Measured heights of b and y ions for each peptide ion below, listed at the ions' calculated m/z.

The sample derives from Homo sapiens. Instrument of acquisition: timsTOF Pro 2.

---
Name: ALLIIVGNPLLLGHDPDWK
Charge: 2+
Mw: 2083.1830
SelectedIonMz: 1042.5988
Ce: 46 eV
masses: [298.213, 411.297, 524.381, 545.272, 623.449, 660.299, 794.513, 797.358, 854.379, 967.463, 1004.650, 1080.547, 1117.734, 1230.818, 1290.684, 1404.727, 1461.749, 1539.926, 1560.817]
heights: [891, 565, 999, 689, 496, 666, 558, 418, 256, 596, 472, 728, 349, 403, 635, 279, 403, 859, 736]
ion: ["b3", "b4", "b5", "y4", "b6", "y5", "b8", "y6", "y7", "y8", "b10", "y9", "b11", "b12", "y11", "y12", "y13", "b15", "y14"]

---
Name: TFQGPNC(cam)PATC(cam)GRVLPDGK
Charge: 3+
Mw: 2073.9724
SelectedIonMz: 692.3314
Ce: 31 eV
masses: [249.123, 377.182, 421.248, 531.256, 635.832, 645.299, 715.848, 772.869, 805.330, 821.395, 830.390, 841.489, 849.906, 913.935, 936.430, 987.470, 1001.520, 1270.657]
heights: [428, 437, 384, 79, 252, 272, 463, 302, 249, 448, 141, 185, 999, 639, 231, 258, 214, 302]
ion: ["b2", "b3", "y8(2+)", "b5", "y12(2+)", "b6", "y13(2+)", "y14(2+)", "b7", "y15(2+)", "b15(2+)", "y8", "y16(2+)", "y17(2+)", "b17(2+)", "y18(2+)", "y9", "y12"]

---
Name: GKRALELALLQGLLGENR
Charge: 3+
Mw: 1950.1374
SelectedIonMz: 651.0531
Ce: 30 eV
masses: [420.259, 443.741, 476.801, 500.283, 533.343, 597.372, 625.883, 701.394, 758.416, 839.510, 886.474, 952.594, 999.558, 1065.678, 1193.736]
heights: [383, 142, 380, 337, 424, 197, 360, 404, 999, 314, 590, 186, 93, 621, 151]
ion: ["b8(2+)", "y8(2+)", "b9(2+)", "y9(2+)", "b10(2+)", "b11(2+)", "b12(2+)", "y6", "y7", "b8", "y8", "b9", "y9", "b10", "b11"]

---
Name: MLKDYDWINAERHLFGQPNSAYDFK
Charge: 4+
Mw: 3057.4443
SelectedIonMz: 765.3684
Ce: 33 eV
masses: [294.181, 373.227, 409.208, 471.222, 476.715, 488.254, 533.257, 535.251, 572.271, 643.309, 651.317, 693.838, 730.341, 762.367, 766.344, 768.369, 836.899, 844.384, 893.441, 904.939, 940.458, 941.436, 952.423, 966.975, 995.486, 997.479, 1054.021, 1059.515, 1065.507, 1069.495, 1126.516, 1179.550, 1273.585]
heights: [335, 203, 280, 999, 390, 274, 293, 319, 329, 493, 68, 416, 122, 429, 229, 470, 406, 232, 458, 345, 354, 464, 429, 168, 345, 348, 319, 197, 374, 84, 87, 293, 148]
ion: ["y2", "b3", "y3", "y8(2+)", "b7(2+)", "b4", "b8(2+)", "y9(2+)", "y4", "y5", "b5", "y12(2+)", "y6", "y13(2+)", "b6", "b12(2+)", "b13(2+)", "y7", "b14(2+)", "y15(2+)", "y16(2+)", "y8", "b7", "b15(2+)", "b16(2+)", "y17(2+)", "y18(2+)", "b17(2+)", "b8", "y9", "y10", "b9", "y11"]

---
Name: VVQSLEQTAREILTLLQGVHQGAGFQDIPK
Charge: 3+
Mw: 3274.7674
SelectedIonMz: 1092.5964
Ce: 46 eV
masses: [199.144, 244.166, 327.203, 357.250, 414.235, 472.277, 527.319, 599.304, 600.335, 621.328, 648.838, 656.361, 677.349, 677.870, 734.412, 741.378, 747.404, 784.420, 784.936, 797.920, 804.425, 841.478, 854.462, 875.462, 885.468, 898.020, 904.986, 932.484, 961.528, 962.049, 990.560, 1018.070, 1040.094, 1060.542, 1082.592, 1108.624, 1160.642, 1172.653, 1197.601, 1201.164, 1236.682, 1241.648, 1246.685, 1296.670, 1310.714, 1338.727, 1353.691, 1354.733, 1402.756, 1431.777, 1460.270, 1467.817, 1475.293, 1481.750, 1516.812, 1568.864, 1594.834, 1681.948]
heights: [262, 999, 229, 480, 138, 191, 93, 222, 149, 218, 207, 256, 329, 122, 185, 225, 149, 58, 147, 516, 171, 167, 225, 214, 134, 225, 238, 336, 91, 222, 93, 167, 231, 307, 178, 187, 60, 331, 211, 156, 274, 82, 116, 158, 76, 258, 151, 96, 65, 56, 271, 225, 134, 222, 318, 169, 240, 22]
ion: ["b2", "y2", "b3", "y3", "b4", "y4", "b5", "y11(2+)", "y5", "b11(2+)", "y12(2+)", "b6", "y13(2+)", "b12(2+)", "b13(2+)", "y14(2+)", "y6", "b7", "b14(2+)", "y15(2+)", "y7", "b15(2+)", "y16(2+)", "y8", "b8", "b16(2+)", "y17(2+)", "y9", "y18(2+)", "b17(2+)", "b18(2+)", "y19(2+)", "b19(2+)", "y10", "y20(2+)", "b20(2+)", "y21(2+)", "b21(2+)", "y11", "b22(2+)", "b23(2+)", "b11", "y23(2+)", "y12", "y24(2+)", "b25(2+)", "y13", "b12", "b26(2+)", "y26(2+)", "b27(2+)", "b13", "y27(2+)", "y14", "b28(2+)", "b14", "y15", "b15"]

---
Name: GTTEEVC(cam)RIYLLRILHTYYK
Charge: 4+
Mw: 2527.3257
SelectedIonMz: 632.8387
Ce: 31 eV
masses: [260.124, 310.176, 473.239, 574.287, 603.853, 741.927, 824.430]
heights: [630, 796, 709, 376, 912, 999, 825]
ion: ["b3", "y2", "y3", "y4", "y9(2+)", "y11(2+)", "y6"]